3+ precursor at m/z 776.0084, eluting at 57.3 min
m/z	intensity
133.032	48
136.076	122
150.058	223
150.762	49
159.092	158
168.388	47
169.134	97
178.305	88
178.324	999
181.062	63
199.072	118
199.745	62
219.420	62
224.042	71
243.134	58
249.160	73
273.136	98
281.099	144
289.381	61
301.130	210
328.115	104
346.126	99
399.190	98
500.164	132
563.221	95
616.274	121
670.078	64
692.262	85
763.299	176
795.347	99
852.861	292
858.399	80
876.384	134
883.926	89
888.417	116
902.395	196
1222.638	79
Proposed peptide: HYFDEALSGGKPGDDDVIEMM (99%)
PTMs: none | Formula: C100H148N24O36S2 | Monoisotopic mass: 2324.9929 Da | Bond coverage: 10 of 20 | Precursor neutral mass: 2325.003 Da | Residues whose order the peaks leave open: H1-Y2, F3-D4, S8-D15, I18-E19
Fragment ions: Imm-Y = 136.076 | y1 = 150.058 | int IE = 243.134 | a2 = 273.136 | y2 = 281.099 | b2 = 301.130 | int PGDDD = 500.164 | b4 = 563.221 | y11-H2O^2 = 616.274 | b5 = 692.262 | b6 = 763.299 | b15^2 = 795.347 | b16^2 = 852.861 | b7 = 876.384 | b17^2 = 902.395

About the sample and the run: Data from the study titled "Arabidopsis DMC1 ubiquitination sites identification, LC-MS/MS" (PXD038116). Proteolytic enzyme: trypsin. Instrument = Orbitrap Fusion Lumos.